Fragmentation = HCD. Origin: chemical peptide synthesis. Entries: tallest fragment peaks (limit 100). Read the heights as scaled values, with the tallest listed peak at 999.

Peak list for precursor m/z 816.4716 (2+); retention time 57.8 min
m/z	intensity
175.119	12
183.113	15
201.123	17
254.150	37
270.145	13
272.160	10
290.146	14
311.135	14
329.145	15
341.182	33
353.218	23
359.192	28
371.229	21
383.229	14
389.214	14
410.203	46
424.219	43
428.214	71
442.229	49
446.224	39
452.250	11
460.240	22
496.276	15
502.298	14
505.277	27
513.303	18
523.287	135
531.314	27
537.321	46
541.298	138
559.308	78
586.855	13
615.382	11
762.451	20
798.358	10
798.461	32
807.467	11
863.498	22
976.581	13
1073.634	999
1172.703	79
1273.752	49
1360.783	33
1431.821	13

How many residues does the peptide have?
A total of 15 residues.

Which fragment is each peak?
175.119 [y1+ +R] | 290.146 [y2+ +D] | 389.214 [y3+ +V] | 502.298 [y4+ +L] | 615.382 [y5+ +L] | 762.451 [y6+ +F] | 863.498 [y7+ +T] | 976.581 [y8+ +L] | 1073.634 [y9+ +P] | 537.321 [y9++] | 1172.703 [y10+ +V] | 586.855 [y10++] | 1273.752 [y11+ +T] | 1360.783 [y12+ +S] | 1431.821 [y13+ +A] | 201.123 [b2+ +LS] | 272.160 [b3+ +A] | 359.192 [b4+ +S] | 460.240 [b5+ +T] | 559.308 [b6+ +V] | 183.113 [b2-H2O+] | 254.150 [b3-H2O+] | 341.182 [b4-H2O+] | 442.229 [b5-H2O+] | 541.298 [b6-H2O+] | 531.314 [a6+] | 807.467 [p-H2O++]

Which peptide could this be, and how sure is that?
LSASTVPLTFLLVDR, 0.99

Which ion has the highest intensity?
m/z 1073.634 corresponds to y9+, i.e. the last 9 residues (PLTFLLVDR), charge 1+.